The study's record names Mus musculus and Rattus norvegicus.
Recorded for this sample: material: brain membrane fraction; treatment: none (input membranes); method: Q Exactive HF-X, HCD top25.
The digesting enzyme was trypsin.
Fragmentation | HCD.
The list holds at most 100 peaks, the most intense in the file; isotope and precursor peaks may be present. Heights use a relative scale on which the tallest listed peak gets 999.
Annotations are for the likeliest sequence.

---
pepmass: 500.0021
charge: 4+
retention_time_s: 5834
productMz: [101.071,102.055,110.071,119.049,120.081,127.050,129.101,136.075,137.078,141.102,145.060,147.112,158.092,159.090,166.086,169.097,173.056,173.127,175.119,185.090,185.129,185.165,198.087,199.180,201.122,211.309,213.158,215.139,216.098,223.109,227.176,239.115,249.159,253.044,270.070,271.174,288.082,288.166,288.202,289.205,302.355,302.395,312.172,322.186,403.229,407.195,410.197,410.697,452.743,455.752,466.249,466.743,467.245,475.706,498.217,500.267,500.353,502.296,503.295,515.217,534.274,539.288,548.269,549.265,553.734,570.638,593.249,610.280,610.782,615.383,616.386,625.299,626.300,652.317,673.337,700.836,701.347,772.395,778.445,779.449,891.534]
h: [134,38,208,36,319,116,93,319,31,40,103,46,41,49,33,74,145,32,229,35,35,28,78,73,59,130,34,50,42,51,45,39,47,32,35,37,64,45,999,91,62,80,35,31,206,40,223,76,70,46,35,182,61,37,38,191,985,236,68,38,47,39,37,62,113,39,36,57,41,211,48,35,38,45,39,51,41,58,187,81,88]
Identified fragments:
175.119,y(1)
288.202,y(2)
403.229,y(3)
502.296,y(4)
615.383,y(5)
778.445,y(6)
891.534,y(7)
570.638,y(14)^3
173.056,b(2)
288.082,b(3)
553.734,b(10)^2
610.280,b(11)^2
158.092,y(1)-NH3
271.174,y(2)-NH3
270.070,b(3)-H2O
145.060,a(2)
141.102,internal PA-CO
169.097,internal PA
185.165,internal LV-CO
213.158,internal LV
239.115,internal HT
101.071,imm. Q
110.071,imm. H
120.081,imm. F
136.075,imm. Y
137.078,imm. Y 13C
289.205,y(2) 13C
503.295,y(4) 13C
610.782,b(11)^2 13C
616.386,y(5) 13C
779.449,y(6) 13C
Call: DGDPAFHTHQLYLVDLR (prob. 0.99)
Modified residues: none
Molecular formula: C90H133N25O27
Error: -0.5 ppm
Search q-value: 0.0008
Protein's organism: Mus musculus
Precursor neutral mass: 1995.979 Da
Order not shown by the fragments: D1-G2, P4-Q10